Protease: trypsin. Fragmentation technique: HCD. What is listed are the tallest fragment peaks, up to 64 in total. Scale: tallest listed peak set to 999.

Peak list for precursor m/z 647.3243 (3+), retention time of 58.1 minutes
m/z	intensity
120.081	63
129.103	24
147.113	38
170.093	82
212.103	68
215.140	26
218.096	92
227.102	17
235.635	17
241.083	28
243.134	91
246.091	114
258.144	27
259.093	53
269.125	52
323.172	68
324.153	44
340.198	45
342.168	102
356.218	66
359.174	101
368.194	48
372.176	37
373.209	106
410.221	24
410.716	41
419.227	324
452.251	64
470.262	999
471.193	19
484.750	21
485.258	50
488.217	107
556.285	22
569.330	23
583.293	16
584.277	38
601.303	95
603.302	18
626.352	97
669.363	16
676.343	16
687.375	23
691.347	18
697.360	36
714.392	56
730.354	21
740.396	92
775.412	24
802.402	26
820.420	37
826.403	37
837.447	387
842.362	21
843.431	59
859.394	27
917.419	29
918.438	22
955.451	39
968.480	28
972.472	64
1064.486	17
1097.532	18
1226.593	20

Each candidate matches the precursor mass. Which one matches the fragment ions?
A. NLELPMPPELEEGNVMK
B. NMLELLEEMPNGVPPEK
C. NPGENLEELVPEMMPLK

B, i.e. NMLELLEEMPNGVPPEK.

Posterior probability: 0.99
Matched peaks:
ion	m/z
y1-H2O	129.103
y1	147.113
internal PN	212.103
internal LE-CO	215.140
a2	218.096
internal PE	227.102
y4^2+	235.635
internal EE-H2O	241.083
internal LE	243.134
b2	246.091
y2-H2O	258.144
internal EE	259.093
internal PNG	269.125
internal PPE	324.153
internal LEL	356.218
b3	359.174
internal PNGV	368.194
internal LEE	372.176
y3	373.209
y8-H2O^2+	410.221
y8-NH3^2+	410.716
y8^2+	419.227
y4-H2O	452.251
y4	470.262
b4-NH3	471.193
y9^2+	484.750
internal ELLE	485.258
b4	488.217
y5	569.330
b5-H2O	583.293
b5-NH3	584.277
b5	601.303
y6	626.352
b6-NH3	697.360
b6	714.392
y7	740.396
y8-NH3	820.420
b7-NH3	826.403
y8	837.447
b7	843.431
b8-NH3	955.451
y9	968.480
b8	972.472
y10	1097.532